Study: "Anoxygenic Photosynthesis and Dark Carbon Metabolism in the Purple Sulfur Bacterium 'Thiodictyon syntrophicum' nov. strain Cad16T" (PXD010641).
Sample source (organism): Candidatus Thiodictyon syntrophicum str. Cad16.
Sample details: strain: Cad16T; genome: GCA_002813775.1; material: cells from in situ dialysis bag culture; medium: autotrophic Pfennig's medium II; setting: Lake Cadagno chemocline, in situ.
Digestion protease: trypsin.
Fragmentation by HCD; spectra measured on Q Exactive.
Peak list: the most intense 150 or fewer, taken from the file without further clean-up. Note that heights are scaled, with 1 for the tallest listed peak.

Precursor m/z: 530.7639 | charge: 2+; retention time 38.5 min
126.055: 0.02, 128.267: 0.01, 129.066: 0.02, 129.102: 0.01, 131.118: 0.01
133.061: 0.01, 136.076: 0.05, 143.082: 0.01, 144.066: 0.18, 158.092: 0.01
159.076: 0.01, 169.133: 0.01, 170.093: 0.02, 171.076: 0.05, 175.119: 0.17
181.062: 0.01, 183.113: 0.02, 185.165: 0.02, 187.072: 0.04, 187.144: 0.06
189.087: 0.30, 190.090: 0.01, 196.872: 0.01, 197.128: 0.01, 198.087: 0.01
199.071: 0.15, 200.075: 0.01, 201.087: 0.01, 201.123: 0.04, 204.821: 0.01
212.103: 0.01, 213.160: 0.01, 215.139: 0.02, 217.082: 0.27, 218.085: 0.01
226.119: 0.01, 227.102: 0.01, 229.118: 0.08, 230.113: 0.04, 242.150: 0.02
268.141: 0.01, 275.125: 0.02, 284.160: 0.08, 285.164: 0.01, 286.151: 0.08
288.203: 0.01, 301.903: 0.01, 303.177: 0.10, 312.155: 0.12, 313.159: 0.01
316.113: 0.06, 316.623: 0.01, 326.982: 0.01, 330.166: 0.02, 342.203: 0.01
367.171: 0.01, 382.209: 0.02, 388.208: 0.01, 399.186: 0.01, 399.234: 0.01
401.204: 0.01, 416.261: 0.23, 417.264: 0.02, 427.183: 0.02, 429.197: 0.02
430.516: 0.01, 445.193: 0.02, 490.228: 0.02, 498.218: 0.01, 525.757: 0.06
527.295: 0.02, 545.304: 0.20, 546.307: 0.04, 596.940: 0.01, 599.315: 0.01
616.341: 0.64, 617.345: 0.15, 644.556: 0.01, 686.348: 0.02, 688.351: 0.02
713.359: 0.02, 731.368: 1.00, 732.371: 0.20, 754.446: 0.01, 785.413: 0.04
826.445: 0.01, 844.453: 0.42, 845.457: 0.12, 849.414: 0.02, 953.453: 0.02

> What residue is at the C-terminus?
Arginine [R].

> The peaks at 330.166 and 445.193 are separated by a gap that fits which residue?
The spacing comes out at 115.027. That corresponds to aspartate (D), residue mass 115.027.

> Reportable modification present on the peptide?
Negative.

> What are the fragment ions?
- y1+, 175.12
- y2+, 303.18
- y3+, 416.26
- y4+, 545.30
- y5+, 616.34
- y6+, 731.37
- y7+, 844.45
- b2+, 217.08
- b3+, 330.17
- b4+, 445.19
- y1-NH3+, 158.09
- y2-H2O+, 285.16
- y2-NH3+, 286.15
- y3-NH3+, 399.23
- y4-H2O+, 527.30
- y5-NH3+, 599.32
- y6-H2O+, 713.36
- y7-H2O+, 826.45
- b2-H2O+, 199.07
- b3-H2O+, 312.16
- b4-H2O+, 427.18
- b5-H2O+, 498.22
- a2+, 189.09
- int. DA-CO, 159.08
- int. DA, 187.07
- int. TL-CO, 187.14
- int. TL-H2O, 197.13
- int. AE, 201.09
- int. LD-CO, 201.12
- int. TL, 215.14
- int. LD, 229.12
- int. IQ, 242.15
- int. DAE, 316.11
- int. TLDA, 401.20
- int. LDAE, 429.20
- a2+ M+1, 190.09
- b2-H2O+ M+1, 200.08
- b2+ M+1, 218.09
- b3-H2O+ M+1, 313.16
- y3+ M+1, 417.26
- y4+ M+1, 546.31
- y5+ M+1, 617.35
- y6+ M+1, 732.37
- y7+ M+1, 845.46

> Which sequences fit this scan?
  DTLDAEIQR (90%)